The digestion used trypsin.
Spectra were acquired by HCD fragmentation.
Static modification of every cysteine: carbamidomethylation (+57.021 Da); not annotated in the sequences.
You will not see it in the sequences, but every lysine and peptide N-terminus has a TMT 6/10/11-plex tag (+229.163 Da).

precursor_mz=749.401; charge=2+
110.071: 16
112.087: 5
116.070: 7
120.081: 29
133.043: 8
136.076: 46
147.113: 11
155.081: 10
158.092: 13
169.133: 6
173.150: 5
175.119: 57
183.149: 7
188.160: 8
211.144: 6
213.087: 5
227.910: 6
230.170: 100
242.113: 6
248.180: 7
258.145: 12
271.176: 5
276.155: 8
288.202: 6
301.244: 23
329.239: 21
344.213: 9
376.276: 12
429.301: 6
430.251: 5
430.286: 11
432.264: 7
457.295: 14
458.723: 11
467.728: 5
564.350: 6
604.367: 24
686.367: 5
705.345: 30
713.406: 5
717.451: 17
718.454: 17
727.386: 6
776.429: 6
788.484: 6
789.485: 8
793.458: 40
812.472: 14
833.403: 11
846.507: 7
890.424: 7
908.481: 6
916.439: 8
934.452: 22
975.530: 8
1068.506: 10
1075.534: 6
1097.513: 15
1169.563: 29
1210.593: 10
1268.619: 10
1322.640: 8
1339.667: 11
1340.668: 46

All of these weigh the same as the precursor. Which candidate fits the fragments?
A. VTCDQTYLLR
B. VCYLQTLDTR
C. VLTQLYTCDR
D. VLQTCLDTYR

Candidate A. The b and y ions that match come to 14 for A, 3 for B, 3 for C and 3 for D.

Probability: 0.99
Explained peaks: 112.09 = imm(R-NH3), 133.04 = imm(C(cam)), 136.08 = imm(Y), 158.09 = y(1)-NH3, 175.12 = y(1), 230.17 = cleaved tag, 271.18 = y(2)-NH3, 288.20 = y(2), 301.24 = a(1), 329.24 = b(1), 430.29 = b(2), 564.35 = y(4), 705.35 = b(4), 776.43 = y(6)-NH3, 793.46 = y(6), 833.40 = b(5), 908.48 = y(7), 916.44 = b(6)-H2O, 934.45 = b(6), 1068.51 = y(8), 1097.51 = b(7), 1169.56 = y(9), 1210.59 = b(8)